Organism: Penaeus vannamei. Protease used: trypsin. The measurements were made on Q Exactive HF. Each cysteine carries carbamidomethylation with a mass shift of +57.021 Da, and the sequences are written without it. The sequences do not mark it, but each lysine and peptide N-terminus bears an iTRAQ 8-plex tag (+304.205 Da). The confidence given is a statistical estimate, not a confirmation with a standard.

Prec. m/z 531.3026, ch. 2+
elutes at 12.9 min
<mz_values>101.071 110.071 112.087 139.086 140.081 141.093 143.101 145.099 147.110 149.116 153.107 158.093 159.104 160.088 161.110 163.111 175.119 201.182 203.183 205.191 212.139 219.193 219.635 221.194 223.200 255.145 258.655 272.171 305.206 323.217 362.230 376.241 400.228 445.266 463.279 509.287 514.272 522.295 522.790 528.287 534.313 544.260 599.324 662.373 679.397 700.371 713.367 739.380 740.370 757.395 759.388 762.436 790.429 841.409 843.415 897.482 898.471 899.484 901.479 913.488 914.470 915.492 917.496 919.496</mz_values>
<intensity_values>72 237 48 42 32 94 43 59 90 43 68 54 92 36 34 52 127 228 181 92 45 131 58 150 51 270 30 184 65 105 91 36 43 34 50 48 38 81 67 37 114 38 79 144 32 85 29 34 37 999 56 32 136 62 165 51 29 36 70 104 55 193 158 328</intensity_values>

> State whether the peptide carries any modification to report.
No, none to report.

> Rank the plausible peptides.
GTAQQPR 0.99

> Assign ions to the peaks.
101.071 (immonium Q), 112.087 (immonium R-NH3), 158.093 (y(1)-NH3+), 175.119 (y(1)+), 255.145 (y(2)-NH3+), 272.171 (y(2)+), 362.230 (b(1)+), 400.228 (y(3)+), 445.266 (b(2)-H2O+), 463.279 (b(2)+), 522.295 (prec-H2O++), 522.790 (prec-NH3++), 528.287 (y(4)+), 534.313 (b(3)+), 599.324 (y(5)+), 662.373 (b(4)+), 700.371 (y(6)+), 762.436 (a(5)+), 790.429 (b(5)+)

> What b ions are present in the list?
b1, b2, b3, b4 and b5.